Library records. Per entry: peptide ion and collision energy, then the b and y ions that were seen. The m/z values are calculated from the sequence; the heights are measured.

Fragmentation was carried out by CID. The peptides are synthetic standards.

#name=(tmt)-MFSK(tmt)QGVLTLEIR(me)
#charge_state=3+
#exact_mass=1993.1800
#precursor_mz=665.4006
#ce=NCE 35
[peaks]
- 846.992, 999 <b11++>
- 302.219, 300 <y2>
- 618.862, 170 <b7++>
- 725.928, 160 <b9++>
- 645.393, 140 <y5>
- 569.328, 110 <b6++>
- 675.404, 110 <b8++>
- 817.496, 110 <y12++>
- 782.470, 100 <b10++>
- 903.534, 100 <b12++>
- 540.817, 70 <b5++>
- 361.211, 40 <b1>
- 476.788, 40 <b4++>
- 758.477, 40 <y6>
- 914.567, 40 <y8>
- 743.961, 30 <y11++>
- 508.279, 20 <b2>
- 544.345, 20 <y4>
- 595.311, 20 <b3>
- 857.545, 20 <y7>
- 1042.625, 20 <y9>
- 189.135, 10 <y1>
- 700.445, 10 <y10++>

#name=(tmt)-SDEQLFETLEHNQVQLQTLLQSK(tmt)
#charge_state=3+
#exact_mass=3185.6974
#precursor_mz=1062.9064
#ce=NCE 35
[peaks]
- 950.468, 999 <b14++>
- 1014.497, 919 <b15++>
- 1135.068, 729 <b17++>
- 1287.783, 709 <y9>
- 918.582, 699 <y6>
- 900.934, 669 <b13++>
- 1421.700, 659 <b10>
- 704.450, 589 <y4>
- 1159.725, 480 <y8>
- 1298.676, 420 <b20++>
- 836.904, 410 <b12++>
- 883.510, 400 <y13++>
- 817.534, 370 <y5>
- 1078.525, 370 <b7>
- 802.414, 360 <b5>
- 591.366, 350 <y3>
- 1046.641, 350 <y7>
- 1362.706, 350 <b21++>
- 949.483, 340 <b6>
- 1386.852, 320 <y10>
- 1292.657, 300 <b9>
- 463.308, 290 <y2>
- 1514.910, 240 <y11>
- 779.883, 220 <b11++>
- 1179.573, 210 <b8>
- 1185.592, 190 <b18++>
- 376.276, 180 <y1>
- 432.229, 180 <b2>
- 1242.134, 180 <b19++>
- 1628.953, 180 <y12>
- 689.330, 170 <b4>
- 1071.039, 140 <b16++>
- 1378.245, 140 <y21++>
- 561.272, 110 <b3>
- 948.031, 110 <y14++>
- 1558.759, 110 <b11>
- 1004.573, 100 <y15++>
- 1249.694, 70 <y19++>
- 1435.759, 70 <y22++>
- 757.959, 60 <y11++>
- 1119.618, 60 <y17++>
- 1406.222, 60 <b22++>
- 814.980, 50 <y12++>
- 1193.152, 50 <y18++>
- 1313.724, 50 <y20++>
- 1766.012, 50 <y13>
- 1895.055, 40 <y14>
- 693.930, 30 <y10++>
- 1800.860, 30 <b13>
- 1899.929, 30 <b14>
- 523.824, 20 <y7++>
- 1672.802, 20 <b12>
- 644.395, 10 <y9++>

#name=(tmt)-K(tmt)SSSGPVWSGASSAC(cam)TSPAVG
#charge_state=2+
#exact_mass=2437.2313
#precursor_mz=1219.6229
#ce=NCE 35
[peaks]
- 1182.107, 999 <b20++>
- 1048.528, 679 <b17++>
- 1132.573, 440 <b19++>
- 1005.012, 260 <b16++>
- 1101.667, 240 <b7>
- 954.488, 220 <b15++>
- 1287.746, 170 <b8>
- 1374.778, 100 <b9>
- 1502.837, 100 <b11>
- 587.428, 80 <b1>
- 874.473, 80 <b14++>
- 674.460, 70 <b2>
- 751.922, 70 <b11++>
- 795.438, 70 <b12++>
- 848.524, 70 <b4>
- 905.546, 70 <b5>
- 1002.598, 70 <b6>
- 1337.579, 60 <y14>
- 1589.869, 60 <b12>
- 1676.901, 60 <b13>
- 1747.938, 60 <b14>
- 838.954, 50 <b13++>
- 1007.446, 50 <y11>
- 1590.722, 50 <y17>
- 1064.468, 40 <y12>
- 1151.500, 40 <y13>
- 1431.800, 40 <b10>
- 1677.754, 40 <y18>
- 716.403, 30 <b10++>
- 761.492, 30 <b3>
- 762.345, 30 <y8>
- 936.409, 30 <y10>
- 1097.054, 30 <b18++>
- 531.277, 20 <y6>
- 849.377, 20 <y9>
- 1436.647, 20 <y15>
- 1907.969, 20 <b15>
- 430.230, 10 <y5>
- 691.308, 10 <y7>
- 1533.700, 10 <y16>

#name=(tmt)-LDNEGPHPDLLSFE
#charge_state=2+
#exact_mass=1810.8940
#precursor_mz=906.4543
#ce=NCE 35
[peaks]
- 992.500, 999 <b7>
- 715.878, 789 <b11++>
- 602.793, 699 <b9++>
- 659.335, 619 <b10++>
- 701.367, 440 <b4>
- 820.409, 390 <y7>
- 759.393, 260 <b12++>
- 458.281, 200 <b2>
- 758.388, 200 <b5>
- 1111.542, 170 <y10>
- 496.754, 160 <b7++>
- 832.928, 160 <b13++>
- 1354.627, 110 <y12>
- 735.331, 100 <y13++>
- 1204.580, 100 <b9>
- 572.324, 70 <b3>
- 855.441, 60 <b6>
- 957.468, 40 <y8>
- 1054.520, 40 <y9>
- 343.254, 30 <b1>
- 1469.654, 30 <y13>
- 495.245, 20 <y4>
- 545.280, 20 <b8++>
- 556.275, 20 <y10++>
- 608.329, 20 <y5>
- 723.356, 20 <y6>
- 1317.664, 20 <b10>
- 1430.748, 20 <b11>
- 295.129, 10 <y2>
- 382.161, 10 <y3>
- 1240.584, 10 <y11>

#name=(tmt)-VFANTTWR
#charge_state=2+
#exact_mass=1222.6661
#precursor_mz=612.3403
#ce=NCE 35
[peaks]
- 895.442, 999 <y7>
- 863.482, 480 <b6>
- 329.239, 370 <b1>
- 661.387, 240 <b4>
- 748.374, 240 <y6>
- 762.435, 230 <b5>
- 476.307, 210 <b2>
- 547.344, 170 <b3>
- 1049.562, 110 <b7>
- 677.337, 100 <y5>
- 361.198, 70 <y2>
- 563.294, 60 <y4>
- 448.225, 50 <y7++>
- 462.246, 50 <y3>
- 175.119, 40 <y1>

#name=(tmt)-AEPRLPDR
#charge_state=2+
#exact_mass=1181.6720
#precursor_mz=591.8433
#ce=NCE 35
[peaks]
- 1008.568, 999 <b7>
- 430.250, 440 <b2>
- 504.787, 410 <b7++>
- 527.303, 360 <b3>
- 377.222, 340 <y6++>
- 175.119, 190 <y1>
- 753.437, 180 <y6>
- 683.404, 70 <b4>
- 387.199, 40 <y3>
- 796.488, 40 <b5>
- 301.207, 30 <b1>
- 328.696, 30 <y5++>
- 447.274, 20 <b6++>
- 500.283, 20 <y4>
- 656.384, 20 <y5>
- 882.479, 20 <y7>

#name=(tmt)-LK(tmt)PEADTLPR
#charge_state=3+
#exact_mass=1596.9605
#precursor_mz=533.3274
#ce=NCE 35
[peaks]
- 556.839, 999 <b6++>
- 486.303, 739 <y4>
- 463.807, 230 <b4++>
- 663.905, 220 <b8++>
- 350.760, 200 <b2++>
- 607.363, 170 <b7++>
- 672.367, 100 <y6>
- 898.463, 100 <y8>
- 628.364, 90 <y9++>
- 336.687, 70 <y6++>
- 712.432, 60 <b9++>
- 343.254, 50 <b1>
- 272.172, 30 <y2>
- 449.735, 30 <y8++>
- 499.326, 30 <b5++>
- 175.119, 20 <y1>
- 700.512, 20 <b2>
- 385.256, 10 <y3>
- 601.330, 10 <y5>

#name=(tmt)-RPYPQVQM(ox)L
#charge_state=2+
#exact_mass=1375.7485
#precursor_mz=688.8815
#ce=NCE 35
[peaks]
- 549.817, 999 <b7++>
- 623.334, 899 <b8++>
- 646.387, 300 <b3>
- 386.271, 260 <b1>
- 731.376, 240 <y6>
- 970.567, 240 <b6>
- 1098.626, 190 <b7>
- 991.492, 160 <y8>
- 871.499, 100 <b5>
- 436.253, 80 <b5++>
- 485.787, 70 <b6++>
- 279.137, 50 <y2>
- 634.323, 50 <y5>
- 407.196, 40 <y3>
- 506.264, 30 <y4>
- 372.224, 20 <b4++>
- 483.324, 10 <b2>
- 743.440, 10 <b4>

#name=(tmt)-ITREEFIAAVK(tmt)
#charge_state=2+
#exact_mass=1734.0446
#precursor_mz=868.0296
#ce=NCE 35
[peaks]
- 376.276, 999 <y1>
- 1359.783, 789 <b10>
- 858.488, 609 <b5>
- 617.418, 579 <y4>
- 1260.715, 539 <b9>
- 877.571, 529 <y6>
- 546.381, 480 <y3>
- 475.344, 450 <y2>
- 1118.641, 440 <b7>
- 630.861, 360 <b9++>
- 1189.678, 330 <b8>
- 1135.656, 290 <y8>
- 1006.613, 280 <y7>
- 729.446, 270 <b4>
- 730.502, 240 <y5>
- 600.403, 230 <b3>
- 680.395, 220 <b10++>
- 595.343, 180 <b8++>
- 696.906, 150 <y10++>
- 559.824, 140 <b7++>
- 1392.805, 130 <y10>
- 343.254, 110 <b1>
- 1005.557, 90 <b6>
- 646.382, 70 <y9++>
- 444.302, 50 <b2>
- 1291.757, 30 <y9>

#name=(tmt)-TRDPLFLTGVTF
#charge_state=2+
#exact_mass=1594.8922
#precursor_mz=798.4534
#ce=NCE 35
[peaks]
- 665.390, 999 <b10++>
- 615.856, 919 <b9++>
- 715.914, 500 <b11++>
- 602.346, 490 <b3>
- 587.345, 170 <b8++>
- 536.821, 150 <b7++>
- 1072.635, 140 <b7>
- 994.561, 130 <y9>
- 1329.773, 130 <b10>
- 480.279, 110 <b6++>
- 959.551, 110 <b6>
- 1230.704, 100 <b9>
- 633.348, 80 <y11++>
- 267.134, 60 <y2>
- 812.483, 60 <b5>
- 1173.683, 60 <b8>
- 487.319, 30 <b2>
- 637.356, 30 <y6>
- 784.424, 30 <y7>
- 524.271, 20 <y5>
- 699.399, 20 <b4>
- 331.218, 10 <b1>

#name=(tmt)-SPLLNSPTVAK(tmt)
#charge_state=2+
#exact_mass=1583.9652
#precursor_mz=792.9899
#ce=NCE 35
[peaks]
- 744.482, 999 <y5>
- 1268.778, 669 <y10>
- 945.557, 639 <y7>
- 831.514, 509 <y6>
- 754.466, 450 <b5>
- 640.423, 420 <b4>
- 841.498, 400 <b6>
- 447.313, 370 <y2>
- 317.202, 320 <b1>
- 527.339, 320 <b3>
- 634.892, 280 <y10++>
- 1058.641, 270 <y8>
- 376.276, 250 <y1>
- 1209.704, 180 <b10>
- 1138.667, 150 <b9>
- 546.381, 130 <y3>
- 1039.599, 80 <b8>
- 647.429, 60 <y4>
- 1171.725, 40 <y9>
- 372.744, 10 <y5++>
- 414.255, 10 <b2>

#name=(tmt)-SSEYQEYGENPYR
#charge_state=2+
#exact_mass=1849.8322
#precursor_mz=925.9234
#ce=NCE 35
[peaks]
- 898.405, 999 <y7>
- 953.441, 909 <b6>
- 549.278, 879 <y4>
- 1302.569, 799 <b9>
- 1416.612, 779 <b10>
- 1318.570, 589 <y10>
- 533.277, 559 <b3>
- 824.399, 559 <b5>
- 1116.505, 500 <b7>
- 735.342, 430 <y6>
- 1534.645, 400 <y12>
- 1155.506, 320 <y9>
- 1676.728, 320 <b12>
- 1027.448, 290 <y8>
- 696.340, 230 <b4>
- 1447.612, 220 <y11>
- 435.235, 170 <y3>
- 1173.526, 150 <b8>
- 317.202, 130 <b1>
- 404.234, 110 <b2>
- 678.321, 50 <y5>
- 724.310, 30 <y11++>
- 1513.664, 30 <b11>
- 338.182, 20 <y2>
- 514.228, 10 <y8++>